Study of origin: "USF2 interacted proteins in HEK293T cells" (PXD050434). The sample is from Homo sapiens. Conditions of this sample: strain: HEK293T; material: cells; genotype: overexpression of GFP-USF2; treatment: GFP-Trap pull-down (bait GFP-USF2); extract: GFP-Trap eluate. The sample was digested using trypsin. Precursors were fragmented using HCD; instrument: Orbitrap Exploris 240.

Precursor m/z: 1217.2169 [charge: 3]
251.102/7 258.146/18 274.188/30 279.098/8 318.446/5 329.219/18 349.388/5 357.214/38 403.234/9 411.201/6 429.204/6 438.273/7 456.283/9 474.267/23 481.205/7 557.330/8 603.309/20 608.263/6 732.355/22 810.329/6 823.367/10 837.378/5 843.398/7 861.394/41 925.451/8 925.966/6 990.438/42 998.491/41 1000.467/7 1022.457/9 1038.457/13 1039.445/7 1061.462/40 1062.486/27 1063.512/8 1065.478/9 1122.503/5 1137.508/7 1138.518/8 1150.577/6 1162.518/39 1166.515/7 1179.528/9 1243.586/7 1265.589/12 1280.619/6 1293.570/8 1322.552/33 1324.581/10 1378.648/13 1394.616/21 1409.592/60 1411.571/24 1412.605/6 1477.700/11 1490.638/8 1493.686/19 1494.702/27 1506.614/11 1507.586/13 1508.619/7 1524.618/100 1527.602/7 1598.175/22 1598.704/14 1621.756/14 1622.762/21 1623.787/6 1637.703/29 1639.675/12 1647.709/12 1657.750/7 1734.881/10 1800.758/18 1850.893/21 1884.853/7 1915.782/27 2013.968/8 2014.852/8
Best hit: GSLVVTNGGVEHDLDQIDYIDSC[Carbamidomethyl]TAEEEEAEVR
Certainty: firm, 99%
Elemental formula: C151H237N41O62S
Taxon: Homo sapiens
Precursor neutral mass: 3648.629 Da
Peak identities:
* 251.102 = DY-CO internal
* 258.146 = b3
* 274.188 = y2
* 279.098 = DY internal
* 329.219 = a4
* 357.214 = b4
* 403.234 = y3
* 438.273 = b5-H2O
* 456.283 = b5
* 474.267 = y4
* 481.205 = VEHD internal
* 557.330 = b6
* 603.309 = y5
* 732.355 = y6
* 843.398 = y7-H2O
* 861.394 = y7
* 925.451 = b18++
* 990.438 = y8
* 1061.462 = y9
* 1063.512 = b20++
* 1150.577 = b12
* 1162.518 = y10
* 1265.589 = b13
* 1322.552 = y11
* 1409.592 = y12
* 1506.614 = y13-H2O
* 1507.586 = y13-NH3
* 1524.618 = y13
* 1621.756 = b16
* 1622.762 = b16 isotope
* 1637.703 = y14
* 1734.881 = b17
* 1800.758 = y15
* 1915.782 = y16